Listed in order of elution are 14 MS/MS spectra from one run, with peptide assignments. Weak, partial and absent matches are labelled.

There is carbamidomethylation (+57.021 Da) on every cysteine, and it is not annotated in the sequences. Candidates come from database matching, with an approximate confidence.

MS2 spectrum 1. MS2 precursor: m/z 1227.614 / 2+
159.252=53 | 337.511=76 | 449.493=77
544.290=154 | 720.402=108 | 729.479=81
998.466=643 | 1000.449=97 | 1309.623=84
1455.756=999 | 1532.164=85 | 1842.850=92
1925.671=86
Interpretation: no peptide assigned
Precursor neutral mass: 2453.213 Da

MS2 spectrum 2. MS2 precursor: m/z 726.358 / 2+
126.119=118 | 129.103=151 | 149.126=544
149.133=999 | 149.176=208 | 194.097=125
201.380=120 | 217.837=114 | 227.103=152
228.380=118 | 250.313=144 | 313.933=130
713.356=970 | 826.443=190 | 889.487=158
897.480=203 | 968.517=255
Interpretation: AGPEEAALPPEQSR, probability 90%
Modifications: none; Formula: C61H98N18O23; Bonds covered: 4 of 13; Precursor neutral mass: 1450.701 Da; Termini: one end was not made by the enzyme
Marked peaks:
713.356 y6
826.443 y7
897.480 y8
968.517 y9

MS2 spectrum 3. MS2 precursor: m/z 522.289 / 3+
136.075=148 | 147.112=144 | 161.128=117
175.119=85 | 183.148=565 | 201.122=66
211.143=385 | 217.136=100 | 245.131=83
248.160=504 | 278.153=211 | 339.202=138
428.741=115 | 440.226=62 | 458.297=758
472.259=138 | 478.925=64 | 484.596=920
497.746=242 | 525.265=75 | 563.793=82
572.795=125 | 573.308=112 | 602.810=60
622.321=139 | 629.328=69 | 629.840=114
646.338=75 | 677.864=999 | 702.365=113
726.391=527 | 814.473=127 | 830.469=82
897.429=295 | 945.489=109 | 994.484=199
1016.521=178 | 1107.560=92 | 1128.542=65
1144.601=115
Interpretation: unknown
Precursor neutral mass: 1563.845 Da

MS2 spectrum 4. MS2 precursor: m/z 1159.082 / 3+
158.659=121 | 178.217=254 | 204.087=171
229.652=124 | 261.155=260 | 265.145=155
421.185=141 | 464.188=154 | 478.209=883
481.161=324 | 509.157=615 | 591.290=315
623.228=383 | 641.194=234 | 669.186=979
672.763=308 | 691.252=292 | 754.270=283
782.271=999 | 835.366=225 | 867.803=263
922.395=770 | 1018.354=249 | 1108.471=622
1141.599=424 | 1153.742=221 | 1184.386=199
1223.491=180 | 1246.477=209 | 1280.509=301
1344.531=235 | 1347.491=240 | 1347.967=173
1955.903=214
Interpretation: CGN(-17.03)GHCIPHDNVCDDADDCGDWSDELGCNK, probability 70%
Precursor neutral mass: 3474.224 Da
Marked peaks:
261.155 y2
421.185 y3
464.188 int(PHDN)
478.209 y4
481.161 a5
509.157 b5
591.290 y5
623.228 b11++
641.194 a6
669.186 b6
672.763 b12++
754.270 a7
782.271 b7
835.366 y7
867.803 b15++
922.395 y8
1018.354 b18++
1108.471 y9
1184.386 b21++
1223.491 y10
1280.509 y11
1344.531 b12
1347.491 y23++

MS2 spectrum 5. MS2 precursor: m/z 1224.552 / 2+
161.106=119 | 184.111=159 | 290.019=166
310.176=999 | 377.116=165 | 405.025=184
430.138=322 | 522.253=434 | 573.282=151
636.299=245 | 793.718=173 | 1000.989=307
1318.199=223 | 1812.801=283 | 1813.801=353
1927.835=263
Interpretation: CESAPGCGVWQRPVIDNPN(+0.98)YK, probability 90%
Modifications: deamidation on N19; Formula: C105H158N30O34S2; Bonds covered: 5 of 20; Precursor neutral mass: 2447.089 Da
Marked peaks:
310.176 y2
377.116 b3
430.138 b4-H2O
522.253 y4
636.299 y5
1000.989 y17++
1812.801 b16
1813.801 b16 M+1

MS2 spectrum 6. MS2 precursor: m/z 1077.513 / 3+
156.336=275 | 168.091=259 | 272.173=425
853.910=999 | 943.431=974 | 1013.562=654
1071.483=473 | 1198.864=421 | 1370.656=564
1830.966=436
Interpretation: EELLRAQEAPGQ(+0.98)AEPPAAAEVQGAGNENEPR selected as M+1, probability 30%; or EELLRAQ(+0.98)EAPGQAEPPAAAEVQGAGNENEPR selected as M+1, probability 25%
Precursor neutral mass: 3229.517 Da (M+1 peak)
Marked peaks, taking the likeliest candidate:
272.173 y2
853.910 y17++
943.431 y9
1071.483 y10
1370.656 y13

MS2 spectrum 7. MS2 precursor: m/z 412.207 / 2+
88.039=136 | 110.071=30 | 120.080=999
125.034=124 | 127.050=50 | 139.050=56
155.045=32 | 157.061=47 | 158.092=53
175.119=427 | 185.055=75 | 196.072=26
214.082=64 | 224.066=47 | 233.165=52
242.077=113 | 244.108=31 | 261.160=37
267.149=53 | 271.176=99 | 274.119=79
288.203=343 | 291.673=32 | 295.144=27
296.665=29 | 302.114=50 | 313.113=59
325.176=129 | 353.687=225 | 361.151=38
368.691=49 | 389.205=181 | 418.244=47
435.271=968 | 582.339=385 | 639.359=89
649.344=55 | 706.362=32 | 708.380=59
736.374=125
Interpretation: DS(-18.01)GFFLR, probability 60%; or D(-18.01)SGFFLR, probability 30%
Precursor neutral mass: 822.399 Da
Marked peaks, taking the likeliest candidate:
88.039 a1
120.080 F immonium
127.050 int(S(-18.01)G)
157.061 a2
158.092 y1-NH3
175.119 y1
185.055 b2
214.082 a3
224.066 b3-H2O
233.165 int(FL-CO)
242.077 b3
261.160 int(FL)
267.149 int(FF-CO)
271.176 y2-NH3
274.119 int(S(-18.01)GF)
288.203 y2
291.673 y4++
295.144 int(FF)
418.244 y3-NH3
435.271 y3
582.339 y4
639.359 y5
708.380 y6

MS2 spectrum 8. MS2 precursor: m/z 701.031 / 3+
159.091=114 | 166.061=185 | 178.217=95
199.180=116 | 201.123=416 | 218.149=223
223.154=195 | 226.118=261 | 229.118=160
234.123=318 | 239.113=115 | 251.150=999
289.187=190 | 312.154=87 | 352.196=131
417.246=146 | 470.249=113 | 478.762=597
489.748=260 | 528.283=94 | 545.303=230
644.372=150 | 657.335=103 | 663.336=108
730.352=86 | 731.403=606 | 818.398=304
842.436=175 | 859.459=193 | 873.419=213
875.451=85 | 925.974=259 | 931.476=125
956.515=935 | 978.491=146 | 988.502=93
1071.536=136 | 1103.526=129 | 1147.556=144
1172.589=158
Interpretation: LHTTLLDITDPQSVQQAAK, carrying a sodium ion in place of a proton (+21.982 Da) at an undetermined site, probability 90%
Precursor neutral mass: 2100.071 Da
Marked peaks:
201.123 y2-NH3
218.149 y2
223.154 a2
226.118 int(PQ)
239.113 int(HT)
251.150 b2
289.187 y3
352.196 b3
417.246 y4
470.249 y9-NH3++
478.762 y9++
545.303 y5
644.372 y6
663.336 y18+++
731.403 y7
842.436 y8-NH3
859.459 y8
875.451 y16++
925.974 y17++
956.515 y9
1071.536 y10
1172.589 y11

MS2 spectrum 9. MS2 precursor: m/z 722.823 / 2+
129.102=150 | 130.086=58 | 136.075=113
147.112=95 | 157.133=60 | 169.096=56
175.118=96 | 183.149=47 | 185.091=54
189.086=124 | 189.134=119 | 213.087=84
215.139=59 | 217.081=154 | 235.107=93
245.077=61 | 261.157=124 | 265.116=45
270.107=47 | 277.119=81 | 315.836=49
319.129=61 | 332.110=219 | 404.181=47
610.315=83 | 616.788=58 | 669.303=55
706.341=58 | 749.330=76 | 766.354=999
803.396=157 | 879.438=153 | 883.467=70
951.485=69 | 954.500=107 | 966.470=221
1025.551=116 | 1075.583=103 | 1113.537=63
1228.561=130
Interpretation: SEDFSLPAYMD(+14.02)R, probability 60%; or SEDFSLPAYMDR(+14.02), probability 25%
Precursor neutral mass: 1443.631 Da
Marked peaks, taking the likeliest candidate:
136.075 Y immonium
169.096 int(PA)
175.118 y1
189.086 a2
217.081 b2
235.107 int(FS)
245.077 int(ED)
332.110 b3
669.303 y5
749.330 y6-NH3
766.354 y6
879.438 y7
966.470 y8
1113.537 y9
1228.561 y10

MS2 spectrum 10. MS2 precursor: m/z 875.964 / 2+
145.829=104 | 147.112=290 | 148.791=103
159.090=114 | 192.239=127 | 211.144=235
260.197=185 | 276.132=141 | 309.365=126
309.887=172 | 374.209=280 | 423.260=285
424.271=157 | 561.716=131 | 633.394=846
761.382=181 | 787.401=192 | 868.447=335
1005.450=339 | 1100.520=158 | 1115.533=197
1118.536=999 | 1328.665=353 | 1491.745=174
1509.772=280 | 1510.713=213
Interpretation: KLFQEDDEIPLYLK, probability 99%
Modifications: none; Formula: C82H127N17O25; Bonds covered: 6 of 13; Precursor neutral mass: 1749.913 Da; Termini: one end was not made by the enzyme
Marked peaks:
147.112 y1
211.144 int(IP)
260.197 y2
276.132 int(FQ)
374.209 int(PLY)
423.260 y3
633.394 y5
761.382 b6
1005.450 b8
1100.520 b9-H2O
1118.536 b9
1328.665 b11
1491.745 b12

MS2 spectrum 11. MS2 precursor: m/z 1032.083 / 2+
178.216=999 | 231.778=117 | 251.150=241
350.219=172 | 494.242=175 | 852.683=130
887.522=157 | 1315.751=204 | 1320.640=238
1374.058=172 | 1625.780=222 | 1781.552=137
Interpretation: IHVGNQVVSELGPIVQFVK, probability 60%
Precursor neutral mass: 2062.151 Da
Marked peaks:
251.150 b2
350.219 b3
887.522 y8
1315.751 y12

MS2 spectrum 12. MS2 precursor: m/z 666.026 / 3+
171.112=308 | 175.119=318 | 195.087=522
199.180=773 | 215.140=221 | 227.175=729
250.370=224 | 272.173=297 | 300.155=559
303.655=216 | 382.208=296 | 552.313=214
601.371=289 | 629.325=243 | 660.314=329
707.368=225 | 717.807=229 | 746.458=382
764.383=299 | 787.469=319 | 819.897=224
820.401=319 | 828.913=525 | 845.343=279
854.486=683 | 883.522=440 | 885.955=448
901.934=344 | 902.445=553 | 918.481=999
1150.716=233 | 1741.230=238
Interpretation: LLIENGVN(+0.98)MQHFLTIPR, probability 80%; or LLIENGVNMQ(+0.98)HFLTIPR, probability 10%
Precursor neutral mass: 1995.056 Da
Marked peaks, taking the likeliest candidate:
175.119 y1
199.180 a2
227.175 b2
272.173 y2
629.325 y10++
707.368 y12++
746.458 y6
764.383 y13++
819.897 y14-H2O++
820.401 y14-NH3++
828.913 y14++
883.522 y7

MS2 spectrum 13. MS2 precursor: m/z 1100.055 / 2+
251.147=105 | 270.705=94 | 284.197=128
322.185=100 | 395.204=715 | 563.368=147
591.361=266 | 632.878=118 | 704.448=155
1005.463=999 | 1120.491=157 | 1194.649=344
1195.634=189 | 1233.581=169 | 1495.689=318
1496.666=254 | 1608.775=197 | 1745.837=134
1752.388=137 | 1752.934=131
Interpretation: LLGVAHLFDLDPETPAN(+0.98)GYR, probability 90%
Modifications: deamidation on N17; Formula: C100H151N25O31; Bonds covered: 8 of 19; Precursor neutral mass: 2198.095 Da
Marked peaks:
284.197 b3
322.185 int(AHL)
395.204 y3
563.368 a6
591.361 b6
704.448 b7
1005.463 y9
1120.491 y10
1194.649 b11
1233.581 y11
1495.689 y13
1608.775 y14
1745.837 y15

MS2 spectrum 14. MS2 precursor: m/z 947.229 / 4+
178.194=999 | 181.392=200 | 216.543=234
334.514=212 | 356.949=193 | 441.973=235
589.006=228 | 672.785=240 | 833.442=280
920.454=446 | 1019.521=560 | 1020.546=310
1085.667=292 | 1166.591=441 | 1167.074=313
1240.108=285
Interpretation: DYYTLVDRVPTLLQHLASMDFSTVVSEEDLVTK selected as M+1, probability 60%
Precursor neutral mass: 3784.887 Da (M+1 peak)
Marked peaks:
833.442 y7
920.454 y8
1019.521 y9
1166.591 b20++
1240.108 b21++

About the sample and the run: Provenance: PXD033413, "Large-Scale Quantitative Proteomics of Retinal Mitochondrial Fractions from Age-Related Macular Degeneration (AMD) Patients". The biological material was derived from Homo sapiens. Conditions of this sample: material: retinal pigment epithelium, organelle-enriched fraction; clinical group: no AMD (Minnesota Grading System stage 1). Cleavage enzyme: trypsin. The measurements were made on Orbitrap Fusion Lumos.